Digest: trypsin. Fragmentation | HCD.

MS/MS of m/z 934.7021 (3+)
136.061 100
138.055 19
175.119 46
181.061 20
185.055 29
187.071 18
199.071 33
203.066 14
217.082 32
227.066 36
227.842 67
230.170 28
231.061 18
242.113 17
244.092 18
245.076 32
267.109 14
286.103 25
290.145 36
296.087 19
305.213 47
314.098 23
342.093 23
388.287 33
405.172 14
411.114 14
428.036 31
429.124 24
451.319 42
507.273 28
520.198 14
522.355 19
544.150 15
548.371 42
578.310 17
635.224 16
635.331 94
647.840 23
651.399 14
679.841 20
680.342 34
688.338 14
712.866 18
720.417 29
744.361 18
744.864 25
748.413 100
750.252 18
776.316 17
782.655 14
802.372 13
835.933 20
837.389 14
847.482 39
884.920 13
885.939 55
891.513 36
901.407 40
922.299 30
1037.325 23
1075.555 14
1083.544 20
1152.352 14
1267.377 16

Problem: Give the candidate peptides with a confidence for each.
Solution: [+304.2071]-SDAGLVGGGEDGDTDDDGDDDDDDR (0.99)

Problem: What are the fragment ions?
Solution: 175.119 -> y1+, 244.092 -> int DAG, 290.145 -> y2+, 305.213 -> whole tag, 405.172 -> y3+, 507.273 -> b2+, 520.198 -> y4+, 578.310 -> b3+, 635.224 -> y5+, 635.331 -> b4+, 720.417 -> a5+, 748.413 -> b5+, 750.252 -> y6+, 847.482 -> b6+, 922.299 -> y8+, 1037.325 -> y9+, 1152.352 -> y10+, 1267.377 -> y11+